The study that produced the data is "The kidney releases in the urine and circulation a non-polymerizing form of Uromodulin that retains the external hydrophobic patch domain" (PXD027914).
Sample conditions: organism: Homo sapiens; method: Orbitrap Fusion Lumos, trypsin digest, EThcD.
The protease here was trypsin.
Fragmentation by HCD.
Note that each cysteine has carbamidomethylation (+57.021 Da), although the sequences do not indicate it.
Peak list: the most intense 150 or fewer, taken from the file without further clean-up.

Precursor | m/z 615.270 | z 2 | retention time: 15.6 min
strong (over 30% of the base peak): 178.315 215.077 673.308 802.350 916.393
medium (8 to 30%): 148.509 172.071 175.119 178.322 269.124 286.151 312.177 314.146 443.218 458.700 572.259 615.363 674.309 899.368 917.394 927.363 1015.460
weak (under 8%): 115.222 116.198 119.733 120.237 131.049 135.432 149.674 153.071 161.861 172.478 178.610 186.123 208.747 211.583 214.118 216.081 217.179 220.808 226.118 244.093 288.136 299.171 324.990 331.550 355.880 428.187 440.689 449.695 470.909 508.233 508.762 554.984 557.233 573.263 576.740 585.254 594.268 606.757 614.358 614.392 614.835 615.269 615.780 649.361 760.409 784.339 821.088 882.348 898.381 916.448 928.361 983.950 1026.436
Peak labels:
- 175.119: y1
- 312.177: y2
- 443.218: y3
- 572.259: y4
- 673.308: y5
- 802.350: y6
- 916.393: y7
- 458.700: y7++
- 1015.460: y8
- 508.233: y8++
- 215.077: b2
- 314.146: b3
- 428.187: b4
- 557.233: b5
- 784.339: y6-H2O
- 898.381: y7-H2O
- 899.368: y7-NH3
- 449.695: y7-H2O++
- 286.151: a3
- 606.757: prec-NH3++
- 615.269: prec++
- 186.123: internal NV-CO
- 214.118: internal NV
- 244.093: internal NE
- 216.081: b2 isotope
- 573.263: y4 isotope
- 674.309: y5 isotope
- 917.394: y7 isotope
Rank 1: [Carbamyl]-GNVNETEMHR
Probability correct: 0.90
Chemical formula: C47H76N18O19S | Monoisotopic mass: 1228.5255 Da | Share of listed intensity explained: 67% | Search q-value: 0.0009 | Neutral mass: 1228.525 Da